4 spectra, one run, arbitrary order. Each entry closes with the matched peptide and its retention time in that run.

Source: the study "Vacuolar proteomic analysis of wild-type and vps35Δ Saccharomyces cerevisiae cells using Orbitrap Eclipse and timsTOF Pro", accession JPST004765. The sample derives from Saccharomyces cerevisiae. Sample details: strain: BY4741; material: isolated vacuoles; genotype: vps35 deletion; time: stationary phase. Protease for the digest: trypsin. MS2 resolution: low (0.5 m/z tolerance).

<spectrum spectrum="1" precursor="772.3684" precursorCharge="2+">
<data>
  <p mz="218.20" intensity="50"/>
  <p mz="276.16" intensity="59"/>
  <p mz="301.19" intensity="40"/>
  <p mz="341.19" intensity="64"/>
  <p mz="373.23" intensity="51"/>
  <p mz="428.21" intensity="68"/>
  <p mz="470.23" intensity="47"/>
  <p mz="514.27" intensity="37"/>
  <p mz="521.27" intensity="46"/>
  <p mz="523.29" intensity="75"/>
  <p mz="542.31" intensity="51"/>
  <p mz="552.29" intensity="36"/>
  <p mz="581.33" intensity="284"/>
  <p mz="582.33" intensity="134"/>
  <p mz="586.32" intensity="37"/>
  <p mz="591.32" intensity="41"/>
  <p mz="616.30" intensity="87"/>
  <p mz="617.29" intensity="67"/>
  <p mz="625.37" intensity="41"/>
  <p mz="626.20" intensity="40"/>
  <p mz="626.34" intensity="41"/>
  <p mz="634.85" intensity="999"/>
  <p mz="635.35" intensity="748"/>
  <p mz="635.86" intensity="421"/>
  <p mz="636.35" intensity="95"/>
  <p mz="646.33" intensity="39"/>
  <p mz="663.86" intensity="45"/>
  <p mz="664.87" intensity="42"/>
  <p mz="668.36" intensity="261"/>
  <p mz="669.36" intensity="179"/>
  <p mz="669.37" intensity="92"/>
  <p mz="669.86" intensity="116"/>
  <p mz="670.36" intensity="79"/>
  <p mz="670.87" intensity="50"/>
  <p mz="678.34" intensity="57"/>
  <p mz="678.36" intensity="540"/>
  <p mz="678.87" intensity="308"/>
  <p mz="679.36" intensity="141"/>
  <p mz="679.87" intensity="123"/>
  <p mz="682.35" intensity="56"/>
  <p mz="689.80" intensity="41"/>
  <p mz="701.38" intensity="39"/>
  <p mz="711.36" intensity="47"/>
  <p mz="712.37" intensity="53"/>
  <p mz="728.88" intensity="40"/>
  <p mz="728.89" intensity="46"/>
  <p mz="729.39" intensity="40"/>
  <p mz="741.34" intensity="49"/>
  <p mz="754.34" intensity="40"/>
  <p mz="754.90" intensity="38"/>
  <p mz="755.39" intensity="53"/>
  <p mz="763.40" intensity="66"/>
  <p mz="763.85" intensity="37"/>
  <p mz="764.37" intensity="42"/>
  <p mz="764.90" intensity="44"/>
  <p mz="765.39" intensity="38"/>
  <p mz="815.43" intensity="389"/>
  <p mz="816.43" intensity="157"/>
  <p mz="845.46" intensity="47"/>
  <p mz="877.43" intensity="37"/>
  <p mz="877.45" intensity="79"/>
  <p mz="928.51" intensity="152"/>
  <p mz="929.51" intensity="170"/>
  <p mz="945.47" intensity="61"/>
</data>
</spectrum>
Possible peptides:
* STSPNEIFSPSYSK (99%)
Assigned peaks:
| m/z | ion |
|---|---|
| 276.16 | b3 |
| 373.23 | b4 |
| 470.23 | b5-NH3 |
| 581.33 | y5 |
| 582.33 | y5 13C |
| 586.32 | y10^2 |
| 616.30 | b6 |
| 634.85 | y11^2 |
| 668.36 | y6 |
| 678.36 | y12^2 |
| 701.38 | a7 |
| 711.36 | b7-H2O |
| 712.37 | b7-NH3 |
| 728.89 | y13^2 |
| 729.39 | b7 |
| 815.43 | y7 |
| 816.43 | y7 13C |
| 928.51 | y8 |
| 945.47 | b9-H2O |
Retention time: 14.7 min

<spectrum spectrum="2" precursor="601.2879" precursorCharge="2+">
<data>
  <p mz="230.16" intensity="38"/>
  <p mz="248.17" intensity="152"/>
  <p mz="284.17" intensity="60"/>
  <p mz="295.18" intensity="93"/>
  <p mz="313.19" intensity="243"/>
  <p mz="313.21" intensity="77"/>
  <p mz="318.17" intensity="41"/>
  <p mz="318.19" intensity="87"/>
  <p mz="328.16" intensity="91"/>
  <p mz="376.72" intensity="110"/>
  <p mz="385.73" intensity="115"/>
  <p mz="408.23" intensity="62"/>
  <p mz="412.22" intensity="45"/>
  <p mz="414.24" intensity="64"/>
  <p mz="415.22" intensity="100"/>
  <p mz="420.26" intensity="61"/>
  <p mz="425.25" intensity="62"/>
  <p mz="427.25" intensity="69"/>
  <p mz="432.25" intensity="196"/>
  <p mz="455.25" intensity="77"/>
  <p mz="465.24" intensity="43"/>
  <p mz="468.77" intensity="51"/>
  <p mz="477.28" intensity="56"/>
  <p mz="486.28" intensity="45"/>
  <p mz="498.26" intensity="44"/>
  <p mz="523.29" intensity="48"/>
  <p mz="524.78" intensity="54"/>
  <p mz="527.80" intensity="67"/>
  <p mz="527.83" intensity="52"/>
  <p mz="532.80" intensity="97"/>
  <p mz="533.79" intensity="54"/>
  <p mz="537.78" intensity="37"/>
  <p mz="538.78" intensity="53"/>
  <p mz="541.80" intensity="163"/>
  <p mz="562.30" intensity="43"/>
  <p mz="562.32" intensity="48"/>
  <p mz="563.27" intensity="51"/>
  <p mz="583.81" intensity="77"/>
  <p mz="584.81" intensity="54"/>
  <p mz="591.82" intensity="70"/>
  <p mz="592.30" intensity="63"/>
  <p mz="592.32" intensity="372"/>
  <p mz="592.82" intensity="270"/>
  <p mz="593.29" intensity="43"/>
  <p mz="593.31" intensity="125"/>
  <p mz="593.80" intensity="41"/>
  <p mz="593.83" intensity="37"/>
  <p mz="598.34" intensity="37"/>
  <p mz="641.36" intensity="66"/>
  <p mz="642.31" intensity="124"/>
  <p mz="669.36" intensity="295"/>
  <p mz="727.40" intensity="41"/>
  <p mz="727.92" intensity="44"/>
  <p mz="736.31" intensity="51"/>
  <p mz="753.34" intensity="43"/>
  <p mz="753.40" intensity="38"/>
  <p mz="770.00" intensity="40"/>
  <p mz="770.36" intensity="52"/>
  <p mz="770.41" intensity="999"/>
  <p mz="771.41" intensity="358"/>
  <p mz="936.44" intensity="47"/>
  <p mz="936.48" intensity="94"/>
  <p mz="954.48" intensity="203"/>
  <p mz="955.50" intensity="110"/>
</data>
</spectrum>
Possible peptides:
* KPENAETPSQT (99%)
Assigned peaks:
| m/z | ion |
|---|---|
| 230.16 | y2-H2O |
| 248.17 | y2 |
| 318.19 | y3-NH3 |
| 385.73 | b7^2 |
| 414.24 | y4-H2O |
| 415.22 | y4-NH3 |
| 432.25 | y4 |
| 523.29 | b5-NH3 |
| 541.80 | b10^2 |
| 592.32 | precursor-H2O^2 |
| 641.36 | a6 |
| 669.36 | b6 |
| 753.34 | b7-NH3 |
| 770.41 | b7 |
| 771.41 | b7 13C |
| 936.48 | b9-H2O |
| 954.48 | b9 |
| 955.50 | b9 13C |
Retention time: 5.2 min

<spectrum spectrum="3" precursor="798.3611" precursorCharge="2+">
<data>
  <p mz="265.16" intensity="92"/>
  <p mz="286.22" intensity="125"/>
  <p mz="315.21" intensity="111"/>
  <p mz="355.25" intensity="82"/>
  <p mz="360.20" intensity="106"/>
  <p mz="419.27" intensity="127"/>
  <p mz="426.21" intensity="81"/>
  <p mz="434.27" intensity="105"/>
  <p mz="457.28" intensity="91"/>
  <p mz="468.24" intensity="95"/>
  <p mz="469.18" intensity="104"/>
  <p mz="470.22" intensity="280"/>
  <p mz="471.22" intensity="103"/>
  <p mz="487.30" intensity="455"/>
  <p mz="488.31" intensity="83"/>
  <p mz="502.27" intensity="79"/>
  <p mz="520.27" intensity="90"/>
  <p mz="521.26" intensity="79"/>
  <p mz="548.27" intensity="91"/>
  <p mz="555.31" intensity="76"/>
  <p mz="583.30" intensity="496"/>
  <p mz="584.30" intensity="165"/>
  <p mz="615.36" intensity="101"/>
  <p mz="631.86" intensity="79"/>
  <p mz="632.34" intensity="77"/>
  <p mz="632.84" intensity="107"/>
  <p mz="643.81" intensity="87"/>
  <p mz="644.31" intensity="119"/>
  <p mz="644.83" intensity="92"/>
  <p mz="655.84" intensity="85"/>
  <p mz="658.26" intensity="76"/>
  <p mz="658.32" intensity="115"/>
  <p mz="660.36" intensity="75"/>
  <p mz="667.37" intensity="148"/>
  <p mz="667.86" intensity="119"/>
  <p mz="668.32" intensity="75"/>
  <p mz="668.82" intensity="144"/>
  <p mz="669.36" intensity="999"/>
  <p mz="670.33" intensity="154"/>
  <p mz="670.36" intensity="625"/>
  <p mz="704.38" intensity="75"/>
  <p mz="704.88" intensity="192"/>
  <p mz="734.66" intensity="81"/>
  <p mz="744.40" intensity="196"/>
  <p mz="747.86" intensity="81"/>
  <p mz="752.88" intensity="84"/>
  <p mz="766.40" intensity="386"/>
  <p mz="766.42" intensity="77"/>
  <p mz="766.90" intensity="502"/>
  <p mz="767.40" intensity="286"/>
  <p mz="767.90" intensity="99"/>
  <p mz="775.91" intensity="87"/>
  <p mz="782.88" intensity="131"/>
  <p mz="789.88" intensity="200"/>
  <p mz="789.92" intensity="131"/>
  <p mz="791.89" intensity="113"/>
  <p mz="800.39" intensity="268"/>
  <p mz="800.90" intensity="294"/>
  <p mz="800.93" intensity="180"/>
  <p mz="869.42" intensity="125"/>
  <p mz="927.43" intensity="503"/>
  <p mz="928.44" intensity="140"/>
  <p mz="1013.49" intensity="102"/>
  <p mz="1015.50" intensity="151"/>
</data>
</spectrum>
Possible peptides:
* NM(ox)AHLSAADPDFYK (99%)
Assigned peaks:
| m/z | ion |
|---|---|
| 315.21 | b3-H2O |
| 457.28 | y3 |
| 470.22 | b4 |
| 471.22 | b4 13C |
| 583.30 | b5 |
| 584.30 | b5 13C |
| 632.34 | y11^2 |
| 667.86 | y12^2 |
| 669.36 | y5 |
| 670.33 | b6 |
| 766.40 | y6-H2O |
| 927.43 | b9 |
| 928.44 | b9 13C |
| 1013.49 | y9 |
Retention time: 12.6 min

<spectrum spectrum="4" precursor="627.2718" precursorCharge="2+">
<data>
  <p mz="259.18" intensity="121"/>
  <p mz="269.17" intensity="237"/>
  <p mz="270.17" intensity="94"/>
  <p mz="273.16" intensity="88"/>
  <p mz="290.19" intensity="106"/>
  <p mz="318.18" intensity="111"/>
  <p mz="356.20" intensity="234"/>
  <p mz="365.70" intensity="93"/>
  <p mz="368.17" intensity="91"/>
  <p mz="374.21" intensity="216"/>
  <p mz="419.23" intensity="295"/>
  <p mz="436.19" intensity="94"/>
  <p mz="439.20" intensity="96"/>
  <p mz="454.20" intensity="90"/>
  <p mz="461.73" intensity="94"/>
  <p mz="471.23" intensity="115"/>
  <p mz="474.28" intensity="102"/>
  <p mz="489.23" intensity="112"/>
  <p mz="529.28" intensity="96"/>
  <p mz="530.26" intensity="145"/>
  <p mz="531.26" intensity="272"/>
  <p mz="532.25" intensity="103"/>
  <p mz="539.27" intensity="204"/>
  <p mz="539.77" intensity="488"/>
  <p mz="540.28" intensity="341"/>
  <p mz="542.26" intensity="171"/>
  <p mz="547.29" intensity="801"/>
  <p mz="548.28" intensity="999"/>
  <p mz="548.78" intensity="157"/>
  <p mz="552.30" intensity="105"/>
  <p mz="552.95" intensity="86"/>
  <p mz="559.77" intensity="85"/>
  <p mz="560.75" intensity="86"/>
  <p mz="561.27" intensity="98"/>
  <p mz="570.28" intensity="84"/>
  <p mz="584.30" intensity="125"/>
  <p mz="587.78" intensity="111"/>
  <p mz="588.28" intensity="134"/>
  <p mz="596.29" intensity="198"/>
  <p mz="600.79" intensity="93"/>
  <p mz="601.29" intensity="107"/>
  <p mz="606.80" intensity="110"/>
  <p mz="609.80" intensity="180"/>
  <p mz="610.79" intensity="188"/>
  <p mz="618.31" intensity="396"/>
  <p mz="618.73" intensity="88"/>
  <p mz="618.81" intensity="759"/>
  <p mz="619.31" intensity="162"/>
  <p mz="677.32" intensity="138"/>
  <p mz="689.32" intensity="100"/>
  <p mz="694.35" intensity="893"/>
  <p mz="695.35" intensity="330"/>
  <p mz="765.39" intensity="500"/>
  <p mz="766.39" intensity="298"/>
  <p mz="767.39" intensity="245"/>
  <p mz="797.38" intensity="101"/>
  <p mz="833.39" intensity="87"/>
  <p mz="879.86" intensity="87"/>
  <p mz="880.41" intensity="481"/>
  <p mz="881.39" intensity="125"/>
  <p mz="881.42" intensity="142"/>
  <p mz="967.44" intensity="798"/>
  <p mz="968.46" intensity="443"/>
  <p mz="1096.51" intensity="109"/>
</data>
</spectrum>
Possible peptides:
* GTQSDAFQEDR (99%)
Assigned peaks:
| m/z | ion |
|---|---|
| 259.18 | a3 |
| 269.17 | b3-H2O |
| 273.16 | y2-NH3 |
| 290.19 | y2 |
| 356.20 | b4-H2O |
| 374.21 | b4 |
| 419.23 | y3 |
| 471.23 | b5-H2O |
| 489.23 | b5 |
| 529.28 | y4-H2O |
| 530.26 | y4-NH3 |
| 542.26 | b6-H2O |
| 547.29 | y4 |
| 548.28 | y9^2 |
| 618.31 | precursor-H2O^2 |
| 677.32 | y5-NH3 |
| 689.32 | b7-H2O |
| 694.35 | y5 |
| 695.35 | y5 13C |
| 765.39 | y6 |
| 766.39 | y6 13C |
| 880.41 | y7 |
| 881.39 | y7 13C |
| 967.44 | y8 |
| 968.46 | y8 13C |
Retention time: 8.2 min